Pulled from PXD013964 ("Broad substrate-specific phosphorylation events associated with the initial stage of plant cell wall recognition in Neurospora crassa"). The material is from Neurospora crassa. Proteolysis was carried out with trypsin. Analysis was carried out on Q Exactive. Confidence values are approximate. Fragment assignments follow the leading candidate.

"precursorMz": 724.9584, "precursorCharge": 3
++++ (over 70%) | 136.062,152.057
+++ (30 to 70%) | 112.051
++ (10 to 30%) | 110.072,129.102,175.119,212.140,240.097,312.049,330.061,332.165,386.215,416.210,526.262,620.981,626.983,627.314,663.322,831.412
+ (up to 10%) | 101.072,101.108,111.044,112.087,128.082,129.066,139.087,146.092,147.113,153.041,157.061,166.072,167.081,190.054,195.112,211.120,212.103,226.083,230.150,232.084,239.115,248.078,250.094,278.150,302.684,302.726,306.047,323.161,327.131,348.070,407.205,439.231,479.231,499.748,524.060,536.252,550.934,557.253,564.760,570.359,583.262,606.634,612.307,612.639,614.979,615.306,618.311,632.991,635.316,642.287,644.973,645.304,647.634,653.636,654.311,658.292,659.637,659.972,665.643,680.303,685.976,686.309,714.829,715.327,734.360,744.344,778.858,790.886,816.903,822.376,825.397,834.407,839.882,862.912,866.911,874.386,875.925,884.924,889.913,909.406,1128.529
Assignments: 101.108 [a1], 110.072 [immonium H], 112.087 [immonium R-NH3], 175.119 [y1], 212.140 [b2-H2O], 230.150 [b2], 323.161 [y5-H2O²⁺], 332.165 [y5²⁺], 407.205 [y7-H2O²⁺], 416.210 [y7²⁺], 439.231 [y3], 479.231 [y9-H3PO4²⁺], 526.262 [y4], 536.252 [y11-H3PO4²⁺], 564.760 [y12-H3PO4²⁺], 663.322 [y5], 734.360 [y6], 831.412 [y7], 839.882 [y16-H3PO4²⁺], 1128.529 [y12-H3PO4]
Call: KTS[Phospho]IRS[Phospho]NGGGGS[Phospho]PAHSTYR
ID confidence: high, 85%
Also possible: KT[Phospho]SIRS[Phospho]NGGGGS[Phospho]PAHSTYR (very low, 5%)
Molecular formula: C79H132N29O37P3
Precursor error: -0.8 ppm
Share of listed intensity explained: 19%
Bond coverage: 7 of 18
Source protein: Protein efr-3 (efr-3, Q7SHX8)
Species: Neurospora crassa
Precursor neutral mass: 2171.853 Da